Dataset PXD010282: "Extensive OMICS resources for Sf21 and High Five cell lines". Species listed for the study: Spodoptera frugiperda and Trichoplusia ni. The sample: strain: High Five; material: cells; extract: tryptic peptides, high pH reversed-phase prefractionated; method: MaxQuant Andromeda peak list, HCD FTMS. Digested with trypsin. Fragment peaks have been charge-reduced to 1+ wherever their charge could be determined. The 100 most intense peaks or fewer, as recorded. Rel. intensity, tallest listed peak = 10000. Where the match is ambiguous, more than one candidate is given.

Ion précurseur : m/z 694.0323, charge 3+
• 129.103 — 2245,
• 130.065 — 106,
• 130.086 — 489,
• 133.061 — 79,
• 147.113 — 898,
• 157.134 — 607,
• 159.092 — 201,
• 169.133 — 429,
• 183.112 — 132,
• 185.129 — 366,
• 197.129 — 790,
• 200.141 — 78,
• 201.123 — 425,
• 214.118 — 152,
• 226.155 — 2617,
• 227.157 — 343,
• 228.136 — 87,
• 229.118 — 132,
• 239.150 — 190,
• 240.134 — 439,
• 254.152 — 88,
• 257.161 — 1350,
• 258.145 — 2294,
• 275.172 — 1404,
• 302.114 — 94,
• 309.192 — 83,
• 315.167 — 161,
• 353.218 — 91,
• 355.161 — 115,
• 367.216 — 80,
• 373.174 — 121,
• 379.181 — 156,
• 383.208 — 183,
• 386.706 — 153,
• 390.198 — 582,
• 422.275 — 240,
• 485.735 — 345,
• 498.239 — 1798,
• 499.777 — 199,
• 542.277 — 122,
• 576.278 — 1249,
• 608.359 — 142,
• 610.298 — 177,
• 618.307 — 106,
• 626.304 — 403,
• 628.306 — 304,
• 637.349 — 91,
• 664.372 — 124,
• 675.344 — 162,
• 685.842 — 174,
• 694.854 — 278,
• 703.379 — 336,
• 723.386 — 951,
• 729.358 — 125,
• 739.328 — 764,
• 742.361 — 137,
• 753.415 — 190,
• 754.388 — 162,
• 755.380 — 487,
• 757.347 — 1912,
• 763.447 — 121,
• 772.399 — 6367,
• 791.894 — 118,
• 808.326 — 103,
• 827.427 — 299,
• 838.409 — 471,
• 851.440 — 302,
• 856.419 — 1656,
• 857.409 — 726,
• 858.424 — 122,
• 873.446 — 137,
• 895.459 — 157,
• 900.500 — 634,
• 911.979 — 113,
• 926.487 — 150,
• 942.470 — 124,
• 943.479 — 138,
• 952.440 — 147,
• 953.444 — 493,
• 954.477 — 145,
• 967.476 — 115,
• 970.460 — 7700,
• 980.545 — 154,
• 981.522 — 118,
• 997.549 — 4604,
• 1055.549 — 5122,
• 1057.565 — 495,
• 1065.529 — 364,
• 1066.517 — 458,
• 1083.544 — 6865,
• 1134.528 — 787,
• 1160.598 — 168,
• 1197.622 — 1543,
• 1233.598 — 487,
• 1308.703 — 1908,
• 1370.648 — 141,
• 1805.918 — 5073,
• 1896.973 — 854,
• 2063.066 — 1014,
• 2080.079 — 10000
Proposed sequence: EVNREEVNLPKPVWDQK (confident)
PTMs: none
Mass error: +0.1 ppm
Bond coverage: 13 of 16
Interpreted peaks:
y1	147.113
y2	275.172
y3	390.198
y4	576.278
y5	675.344
y6	772.399
y6(2+)	386.706
y7	900.500
y8	997.549
y15(2+)	926.487
b2	229.118
b5	628.306
b6	757.347
b6(2+)	379.181
b7	856.419
b8	970.460
b8(2+)	485.735
b9	1083.544
b9(2+)	542.277
b11	1308.703
b12(2+)	703.379
b15	1805.918
y1-H2O	129.103
y1-NH3	130.086
y2-H2O	257.161
y2-NH3	258.145
y3-NH3	373.174
y6-H2O	754.388
y6-NH3	755.380
b5-H2O	610.298
b6-H2O	739.328
b7-H2O	838.409
b8-H2O	952.440
b8-NH3	953.444
b9-H2O	1065.529
b9-NH3	1066.517
a2	201.123
a3	315.167
a6	729.358
a8	942.470
a9	1055.549
prec	2080.079
internal-PV-CO	169.133
internal-PV	197.129
internal-NL-CO	200.141
internal-VN	214.118
internal-PK	226.155
internal-NL	228.136
internal-WD	302.114
internal-PVW	383.208
internal-PKPV	422.275
internal-PVWD	498.239
internal-PKPVW	608.359
internal-PKPVWD	723.386
imm(W)	159.092
internal-PK+i	227.157
a8+i	943.479